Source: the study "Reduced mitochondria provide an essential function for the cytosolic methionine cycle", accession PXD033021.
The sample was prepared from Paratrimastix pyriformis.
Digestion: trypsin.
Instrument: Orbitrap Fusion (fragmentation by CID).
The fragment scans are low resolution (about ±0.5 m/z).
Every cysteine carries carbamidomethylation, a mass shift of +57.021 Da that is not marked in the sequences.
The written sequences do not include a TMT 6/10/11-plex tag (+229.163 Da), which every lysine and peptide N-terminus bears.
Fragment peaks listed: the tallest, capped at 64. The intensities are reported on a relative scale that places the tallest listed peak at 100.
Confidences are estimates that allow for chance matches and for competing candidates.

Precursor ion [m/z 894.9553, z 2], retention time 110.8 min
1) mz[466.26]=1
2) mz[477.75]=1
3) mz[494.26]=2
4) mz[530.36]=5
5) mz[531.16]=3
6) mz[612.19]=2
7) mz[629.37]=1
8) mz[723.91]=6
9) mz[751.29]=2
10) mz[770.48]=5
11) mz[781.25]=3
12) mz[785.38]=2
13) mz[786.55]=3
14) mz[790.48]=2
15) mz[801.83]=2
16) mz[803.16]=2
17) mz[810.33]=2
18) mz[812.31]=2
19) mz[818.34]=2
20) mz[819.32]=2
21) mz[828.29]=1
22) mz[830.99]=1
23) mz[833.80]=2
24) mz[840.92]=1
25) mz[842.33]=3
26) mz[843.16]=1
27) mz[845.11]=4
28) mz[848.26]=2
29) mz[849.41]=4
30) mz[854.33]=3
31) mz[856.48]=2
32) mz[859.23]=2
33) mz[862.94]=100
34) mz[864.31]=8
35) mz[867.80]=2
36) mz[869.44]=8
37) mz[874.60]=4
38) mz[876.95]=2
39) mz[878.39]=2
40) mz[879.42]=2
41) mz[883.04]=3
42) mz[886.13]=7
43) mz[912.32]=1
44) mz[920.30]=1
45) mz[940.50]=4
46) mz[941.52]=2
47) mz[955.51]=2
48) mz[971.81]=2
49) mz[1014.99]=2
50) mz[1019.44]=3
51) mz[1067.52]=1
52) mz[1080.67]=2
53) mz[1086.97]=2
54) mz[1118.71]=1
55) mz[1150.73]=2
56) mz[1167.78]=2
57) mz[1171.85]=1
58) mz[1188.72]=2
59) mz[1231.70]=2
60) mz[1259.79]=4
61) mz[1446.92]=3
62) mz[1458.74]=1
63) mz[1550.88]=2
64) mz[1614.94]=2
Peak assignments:
849.41,y7
770.48,b4
869.44,b5 +V
940.50,b6 +A
886.13,precursor-18(2+)
941.52,b6 iso1
Peptide call: TYFEVAPLTM[+15.9949]TDR - highly likely
PTMs: oxidation on M10 | Molecular formula: C77[13C]4H126N17[15N]O25S | Bond coverage: 3 of 12 | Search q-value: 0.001 | Taxon: Paratrimastix pyriformis | Measured neutral mass: 1787.896 Da | Order taken from the database: T1-E4, P7-R13